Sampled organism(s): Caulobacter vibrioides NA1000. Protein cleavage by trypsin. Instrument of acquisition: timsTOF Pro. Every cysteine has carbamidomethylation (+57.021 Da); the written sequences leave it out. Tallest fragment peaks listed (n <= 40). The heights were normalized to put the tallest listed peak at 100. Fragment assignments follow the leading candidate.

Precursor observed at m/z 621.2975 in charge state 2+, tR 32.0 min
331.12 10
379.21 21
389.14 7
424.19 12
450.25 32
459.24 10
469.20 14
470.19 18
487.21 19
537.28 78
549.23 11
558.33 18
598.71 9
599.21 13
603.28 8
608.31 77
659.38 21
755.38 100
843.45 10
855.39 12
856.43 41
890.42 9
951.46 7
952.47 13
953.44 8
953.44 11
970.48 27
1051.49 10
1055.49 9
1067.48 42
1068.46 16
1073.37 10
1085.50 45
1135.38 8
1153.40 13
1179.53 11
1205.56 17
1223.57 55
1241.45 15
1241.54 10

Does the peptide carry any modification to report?
No, none.

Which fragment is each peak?
y3 +GFR at 379.21 | y4 +A at 450.25 | y5 +S at 537.28 | y6 +A at 608.31 | y7 +F at 755.38 | y8 +T at 856.43 | y9 +N at 970.48 | y10 +D at 1085.50 | b5 at 487.21 | b11 at 1067.48 | y9-H2O at 952.47 | y9-NH3 at 953.44 | y10-NH3 at 1068.46 | b5-H2O at 469.20 | b5-NH3 at 470.19 | internal DNT at 331.12

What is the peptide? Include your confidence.
GVDNTFASAGFR
How sure: almost certain
Close rivals: n/a

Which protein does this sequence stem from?
Cell division protein FtsQ (ftsQ, B8H082), residues 84 to 95.

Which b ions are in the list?
b5 and b11.